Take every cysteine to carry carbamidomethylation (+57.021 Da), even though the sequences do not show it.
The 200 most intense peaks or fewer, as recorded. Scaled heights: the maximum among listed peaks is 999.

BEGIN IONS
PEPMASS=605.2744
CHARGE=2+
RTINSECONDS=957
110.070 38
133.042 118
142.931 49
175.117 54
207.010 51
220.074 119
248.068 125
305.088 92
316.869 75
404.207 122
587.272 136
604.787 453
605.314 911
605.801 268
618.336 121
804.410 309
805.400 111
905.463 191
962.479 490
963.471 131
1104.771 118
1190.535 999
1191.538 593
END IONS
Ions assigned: 404.207 y3 +QEK; 618.336 y5 +TI; 804.410 y7 +GE; 905.463 y8 +T; 962.479 y9 +G; 248.068 b2 +CS; 305.088 b3 +G; 133.042 a1; 220.074 a2
What it could be:
#1 CSGTGETIQEK (confident, 99%)
PTMs: only the fixed ones
Source protein: DnaJ-like-2, isoform A (Droj2, Q9VFV9)
Organism: Drosophila melanogaster
Neutral mass: 1208.534 Da

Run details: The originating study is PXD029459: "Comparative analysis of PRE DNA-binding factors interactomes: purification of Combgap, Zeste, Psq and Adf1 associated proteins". Organism of origin: Drosophila melanogaster. Conditions of this sample: strain: S2 cells; material: nuclear extract; extract: immunoprecipitation eluate. Protease for the digest: trypsin. Spectra from Orbitrap Fusion Lumos.